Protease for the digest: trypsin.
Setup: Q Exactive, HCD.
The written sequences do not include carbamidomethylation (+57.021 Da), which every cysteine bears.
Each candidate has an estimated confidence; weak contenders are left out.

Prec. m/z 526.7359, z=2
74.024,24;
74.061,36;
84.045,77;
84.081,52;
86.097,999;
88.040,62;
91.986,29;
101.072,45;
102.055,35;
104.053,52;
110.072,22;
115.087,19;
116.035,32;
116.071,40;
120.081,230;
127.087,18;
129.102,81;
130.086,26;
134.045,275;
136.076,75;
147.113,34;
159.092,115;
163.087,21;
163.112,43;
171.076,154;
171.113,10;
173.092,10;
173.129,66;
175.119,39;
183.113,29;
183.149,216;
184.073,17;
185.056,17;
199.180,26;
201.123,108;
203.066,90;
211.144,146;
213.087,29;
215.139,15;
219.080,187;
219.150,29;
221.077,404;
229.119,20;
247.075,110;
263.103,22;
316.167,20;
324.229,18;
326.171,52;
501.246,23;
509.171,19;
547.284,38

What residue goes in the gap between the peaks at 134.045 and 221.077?
The difference is 87.032, which corresponds to serine (S), residue mass 87.032.

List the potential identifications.
DMFDPIISD [95%]

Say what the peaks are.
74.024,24 ?;
74.061,36 ?;
84.045,77 ?;
84.081,52 ?;
86.097,999 imm. L/I;
88.040,62 a1;
91.986,29 ?;
101.072,45 ?;
102.055,35 ?;
104.053,52 imm. M;
110.072,22 ?;
115.087,19 ?;
116.035,32 y1-H2O;
116.071,40 ?;
120.081,230 imm. F;
127.087,18 ?;
129.102,81 ?;
130.086,26 ?;
134.045,275 y1;
136.076,75 ?;
147.113,34 ?;
159.092,115 ?;
163.087,21 ?;
163.112,43 ?;
171.076,154 ?;
171.113,10 ?;
173.092,10 ?;
173.129,66 int(IS-CO);
175.119,39 ?;
183.113,29 int(IS-H2O);
183.149,216 int(PI-CO);
184.073,17 ?;
185.056,17 ?;
199.180,26 ?;
201.123,108 int(IS);
203.066,90 y2-H2O;
211.144,146 int(PI);
213.087,29 int(DP);
215.139,15 ?;
219.080,187 a2;
219.150,29 ?;
221.077,404 y2;
229.119,20 ?;
247.075,110 b2;
263.103,22 int(FD);
316.167,20 ?;
324.229,18 int(PII);
326.171,52 int(DPI);
501.246,23 ?;
509.171,19 b4;
547.284,38 ?